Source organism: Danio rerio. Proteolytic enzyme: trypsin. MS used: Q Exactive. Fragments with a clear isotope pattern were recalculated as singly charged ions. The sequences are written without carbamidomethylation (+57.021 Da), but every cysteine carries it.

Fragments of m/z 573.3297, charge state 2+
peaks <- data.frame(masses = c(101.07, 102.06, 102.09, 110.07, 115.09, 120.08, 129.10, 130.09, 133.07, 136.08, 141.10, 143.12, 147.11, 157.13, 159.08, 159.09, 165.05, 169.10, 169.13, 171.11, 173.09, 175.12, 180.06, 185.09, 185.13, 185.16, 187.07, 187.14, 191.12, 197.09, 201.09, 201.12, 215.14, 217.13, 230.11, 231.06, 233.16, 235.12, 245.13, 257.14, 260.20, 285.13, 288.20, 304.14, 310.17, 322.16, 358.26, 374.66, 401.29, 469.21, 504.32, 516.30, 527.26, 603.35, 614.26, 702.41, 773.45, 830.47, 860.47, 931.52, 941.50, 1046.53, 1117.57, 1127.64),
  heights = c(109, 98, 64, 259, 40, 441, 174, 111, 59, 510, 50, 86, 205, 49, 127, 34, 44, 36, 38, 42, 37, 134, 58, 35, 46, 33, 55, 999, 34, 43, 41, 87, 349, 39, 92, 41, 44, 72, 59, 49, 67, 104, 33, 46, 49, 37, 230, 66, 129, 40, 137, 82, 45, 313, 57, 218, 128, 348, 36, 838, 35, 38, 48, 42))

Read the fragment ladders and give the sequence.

The precursor m/z of 573.3297 at charge 2+ translates to a neutral mass of 1144.645 Da.

y series | from C-terminus | start H2O + H+ (19.018):
y1 175.12: +156.10 = R
y2 288.20: +113.08 = L/I
y3 401.29: +113.09 = L/I
y5 603.35: +202.06 = a gap (could be A + M, or D + S, in either order)
y6 702.41: +99.06 = V
y7 773.45: +71.04 = A
y8 830.47: +57.02 = G
y9 931.52: +101.05 = T
From the last y ion to the whole peptide (MH+): 214.13 = a gap (could be L/I + T, in either order)

The steps fix [gap 214.13]TGAV[gap 202.06]LLR, where a mass stands for residues that they leave open. L stands for leucine or isoleucine, which have the same mass.

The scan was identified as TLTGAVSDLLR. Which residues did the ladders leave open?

214.13 Da is TL, whose residues add up to 214.132.
202.06 Da is SD, whose residues add up to 202.059.
Calculated mass 1144.645 Da; observed 1144.645 Da.

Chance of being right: 99%
Fragment annotation:
ion	m/z
AV-CO internal	143.12
TG internal	159.08
AV internal	171.11
y1	175.12
a2	187.14
b2	215.14
TGA internal	230.11
y2	288.20
y3	401.29
y5	603.35
y6	702.41
y7	773.45
y8	830.47
y9	931.52